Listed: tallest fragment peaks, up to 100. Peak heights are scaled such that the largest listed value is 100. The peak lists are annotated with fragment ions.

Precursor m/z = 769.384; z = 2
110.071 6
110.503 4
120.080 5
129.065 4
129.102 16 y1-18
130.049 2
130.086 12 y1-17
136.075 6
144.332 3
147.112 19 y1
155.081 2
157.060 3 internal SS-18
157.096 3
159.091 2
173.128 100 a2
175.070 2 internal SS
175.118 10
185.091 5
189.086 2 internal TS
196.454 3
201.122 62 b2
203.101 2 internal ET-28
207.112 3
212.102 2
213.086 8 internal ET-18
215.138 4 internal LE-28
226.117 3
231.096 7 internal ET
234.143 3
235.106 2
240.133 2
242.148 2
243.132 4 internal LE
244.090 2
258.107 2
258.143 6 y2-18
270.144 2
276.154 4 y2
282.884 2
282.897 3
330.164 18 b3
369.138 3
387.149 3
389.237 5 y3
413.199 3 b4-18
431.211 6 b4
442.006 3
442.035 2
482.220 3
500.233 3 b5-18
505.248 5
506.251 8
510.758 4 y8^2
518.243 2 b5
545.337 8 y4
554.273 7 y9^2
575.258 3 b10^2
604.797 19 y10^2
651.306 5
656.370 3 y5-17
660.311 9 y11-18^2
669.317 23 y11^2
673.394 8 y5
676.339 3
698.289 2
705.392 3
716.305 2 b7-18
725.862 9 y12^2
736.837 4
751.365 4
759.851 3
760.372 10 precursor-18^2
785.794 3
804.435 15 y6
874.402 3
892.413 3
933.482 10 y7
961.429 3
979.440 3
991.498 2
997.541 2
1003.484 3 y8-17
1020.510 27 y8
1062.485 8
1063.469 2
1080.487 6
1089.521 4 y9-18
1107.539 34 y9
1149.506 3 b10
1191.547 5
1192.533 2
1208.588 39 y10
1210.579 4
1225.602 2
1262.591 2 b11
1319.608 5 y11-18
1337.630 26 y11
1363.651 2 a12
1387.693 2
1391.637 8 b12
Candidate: SLETSSEMQRLEK (prob. 0.99)
Chemical formula: C62H108N18O25S; Theoretical neutral mass: 1536.7454 Da; Intensity explained: 76%; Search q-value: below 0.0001; Source protein: Envoplakin-like (LOC115575925, A0A671TZM8); Species: Sparus aurata; Precursor neutral mass: 1536.753 Da

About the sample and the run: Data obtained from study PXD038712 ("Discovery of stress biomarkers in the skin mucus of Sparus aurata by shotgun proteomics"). Organism(s): Sparus aurata. Digestion protease: trypsin. The instrument used was Q Exactive.